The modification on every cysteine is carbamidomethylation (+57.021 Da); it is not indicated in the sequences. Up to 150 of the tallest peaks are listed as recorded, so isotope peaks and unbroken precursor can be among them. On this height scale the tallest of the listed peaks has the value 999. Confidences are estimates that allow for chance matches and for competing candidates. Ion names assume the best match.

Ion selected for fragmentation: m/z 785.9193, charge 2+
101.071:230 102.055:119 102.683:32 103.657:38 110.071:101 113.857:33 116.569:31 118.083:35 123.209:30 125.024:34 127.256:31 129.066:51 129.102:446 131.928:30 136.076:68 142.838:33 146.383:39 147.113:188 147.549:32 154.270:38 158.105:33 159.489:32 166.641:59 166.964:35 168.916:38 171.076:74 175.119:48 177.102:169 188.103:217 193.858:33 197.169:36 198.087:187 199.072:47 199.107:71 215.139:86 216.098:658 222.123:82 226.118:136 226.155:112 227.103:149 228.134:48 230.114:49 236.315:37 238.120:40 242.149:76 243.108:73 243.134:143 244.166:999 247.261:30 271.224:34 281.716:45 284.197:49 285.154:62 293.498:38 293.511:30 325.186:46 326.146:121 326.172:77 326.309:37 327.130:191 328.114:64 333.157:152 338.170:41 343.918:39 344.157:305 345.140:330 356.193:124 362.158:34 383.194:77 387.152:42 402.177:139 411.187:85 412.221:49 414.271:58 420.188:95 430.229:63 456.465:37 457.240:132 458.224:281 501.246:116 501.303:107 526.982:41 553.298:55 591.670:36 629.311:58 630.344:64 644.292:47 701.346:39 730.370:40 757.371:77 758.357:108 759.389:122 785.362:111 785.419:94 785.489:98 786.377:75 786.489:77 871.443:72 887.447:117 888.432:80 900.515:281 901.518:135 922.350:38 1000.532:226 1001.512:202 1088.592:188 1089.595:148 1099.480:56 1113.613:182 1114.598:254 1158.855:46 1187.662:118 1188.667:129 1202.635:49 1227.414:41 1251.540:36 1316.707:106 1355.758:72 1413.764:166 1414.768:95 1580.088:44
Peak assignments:
244.166,y2
216.098,b2
129.102,y1-H2O
345.140,b3
458.224,b4
101.071,Imm-Q
1000.532,y9
188.103,a2
327.130,b3-H2O
147.113,y1
198.087,b2-H2O
1113.613,y10
759.389,y7
102.055,Imm-E
887.447,y8
226.155,y2-H2O
501.303,y5
630.344,y6
328.114,b3-NH3
430.229,a4
414.271,y4
553.298,b5-H2O
199.072,b2-NH3
387.152,int(QEE)
Leading candidate: NTQ(deam)IIIQEESGIPK - 0.65 / NTQIIIQ(deam)EESGIPK - 0.30
Too few site-determining ions to place the modification firmly.
Protein: Methylmalonyl-CoA mutase, mitochondrial (MMUT, P22033) | Residues: 407-420 | Taxon: Homo sapiens | Measured neutral mass: 1569.824 Da

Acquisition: Taxon: Homo sapiens. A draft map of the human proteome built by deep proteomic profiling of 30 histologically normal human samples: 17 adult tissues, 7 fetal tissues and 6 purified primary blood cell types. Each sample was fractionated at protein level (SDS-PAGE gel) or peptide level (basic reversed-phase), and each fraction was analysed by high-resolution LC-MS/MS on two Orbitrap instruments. The digest was prepared with trypsin. Dissociation method: HCD.